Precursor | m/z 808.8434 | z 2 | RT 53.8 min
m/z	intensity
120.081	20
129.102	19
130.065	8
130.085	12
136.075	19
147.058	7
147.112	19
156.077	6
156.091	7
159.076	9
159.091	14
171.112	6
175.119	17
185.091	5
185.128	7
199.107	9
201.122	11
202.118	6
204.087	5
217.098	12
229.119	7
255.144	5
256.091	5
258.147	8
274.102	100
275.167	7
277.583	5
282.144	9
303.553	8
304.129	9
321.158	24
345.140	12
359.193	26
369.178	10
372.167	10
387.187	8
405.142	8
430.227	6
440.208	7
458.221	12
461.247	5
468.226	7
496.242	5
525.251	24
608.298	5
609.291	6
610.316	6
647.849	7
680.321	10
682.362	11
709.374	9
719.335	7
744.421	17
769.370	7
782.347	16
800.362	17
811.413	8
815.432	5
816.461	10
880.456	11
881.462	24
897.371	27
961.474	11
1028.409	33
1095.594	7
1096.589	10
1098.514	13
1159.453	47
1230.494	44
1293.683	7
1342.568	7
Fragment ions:
120.081  immonium F
129.102  y1-H2O+
130.085  y1-NH3+
147.112  y1+
159.076  b2+
185.128  int IA
201.122  int DI-CO
229.119  int DI
256.091  b3-H2O+
274.102  b3+
304.129  y2-NH3+
321.158  y2+
359.193  a4+
369.178  b4-H2O+
387.187  b4+
430.227  a5+
440.208  b5-H2O+
458.221  b5+
468.226  y3+
525.251  y4+
782.347  y6+
897.371  y7+
1028.409  y8+
1159.453  y9+
1230.494  y10+
Sequence: TGDIAMMDEQGFC(+71.04)K [almost certain, 99%]
PTMs: propionamide on C13
Elemental formula: C66H105N17O24S3
Matched intensity: 55%
Cleavages seen: 11 of 13
From protein: Medium-chain acyl-CoA ligase ACSF2, mitochondrial (ACSF2, Q17QJ1)
Observed mass: 1615.672 Da
Order not fixed by the main ion series: T1-G2, E9-Q10
Likely co-fragmented peptide: WANFHLENSGWQK (2+, m/z 808.88): b3+ 372.167, y3+ 461.247, b6+ 769.370, y8+ 961.474

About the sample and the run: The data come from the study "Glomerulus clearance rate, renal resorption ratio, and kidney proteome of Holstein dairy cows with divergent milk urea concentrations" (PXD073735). Material from Bos taurus was analysed. Recorded for this sample: strain: German Holstein; material: kidney cortex and medulla; medium: total mixed ration, 15% crude protein. Digested with trypsin. MS used: Q Exactive HF.